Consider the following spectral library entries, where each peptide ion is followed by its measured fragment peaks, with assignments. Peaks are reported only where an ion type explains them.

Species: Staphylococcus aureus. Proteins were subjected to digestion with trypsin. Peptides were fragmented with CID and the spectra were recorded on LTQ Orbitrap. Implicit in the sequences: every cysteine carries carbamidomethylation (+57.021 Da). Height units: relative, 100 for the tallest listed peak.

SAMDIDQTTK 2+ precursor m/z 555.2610
247.076	6	int. MD
248.160	5	y2
349.210	7	y3
405.145	22	b4
476.227	100	y8++
477.266	10	y4
490.231	8	a5
500.218	6	b5-H2O
518.229	34	b5
546.257	69	precursor-H2O++
546.746	51	precursor-NH3++
592.294	77	y5
633.255	7	b6
705.379	28	y6
761.315	8	b7
820.405	83	y7
862.364	8	b8
951.446	55	y8
Match confidence: 0.99